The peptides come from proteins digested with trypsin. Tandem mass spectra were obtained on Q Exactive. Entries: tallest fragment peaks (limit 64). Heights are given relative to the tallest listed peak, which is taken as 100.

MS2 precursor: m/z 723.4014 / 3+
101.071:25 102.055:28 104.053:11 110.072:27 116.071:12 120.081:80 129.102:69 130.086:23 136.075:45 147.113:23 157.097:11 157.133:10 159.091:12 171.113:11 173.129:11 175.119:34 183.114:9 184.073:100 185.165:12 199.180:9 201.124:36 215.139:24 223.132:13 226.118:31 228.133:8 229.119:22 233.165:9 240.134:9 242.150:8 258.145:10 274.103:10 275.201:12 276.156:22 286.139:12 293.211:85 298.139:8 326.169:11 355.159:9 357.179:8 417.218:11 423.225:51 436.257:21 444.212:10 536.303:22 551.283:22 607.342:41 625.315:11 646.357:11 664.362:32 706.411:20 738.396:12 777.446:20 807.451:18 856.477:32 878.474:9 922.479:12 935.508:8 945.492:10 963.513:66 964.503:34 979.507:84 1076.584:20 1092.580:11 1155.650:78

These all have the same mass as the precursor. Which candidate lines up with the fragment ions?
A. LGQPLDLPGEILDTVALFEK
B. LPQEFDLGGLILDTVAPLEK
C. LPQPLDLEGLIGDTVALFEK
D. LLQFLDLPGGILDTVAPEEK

Answer: C (LPQPLDLEGLIGDTVALFEK). Matched b and y ion counts: 10 for A, 3 for B, 15 for C and 2 for D.

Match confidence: very strong
Ion assignments: imm. Q = 101.071, imm. E = 102.055, imm. F = 120.081, y(1)-H2O = 129.102, y(1)-NH3 = 130.086, y(1) = 147.113, y(2)-H2O = 258.145, internal GDT = 274.103, y(2) = 276.156, internal IGD = 286.139, internal PLD = 326.169, y(3) = 423.225, b(4) = 436.257, y(4) = 536.303, internal PQPLD = 551.283, y(5) = 607.342, internal PLDLEG = 625.315, b(6)-H2O = 646.357, b(6) = 664.362, y(6) = 706.411, b(7) = 777.446, y(7) = 807.451, y(8) = 922.479, b(9)-H2O = 945.492, b(9) = 963.513, y(9) = 979.507, b(10) = 1076.584, y(10) = 1092.580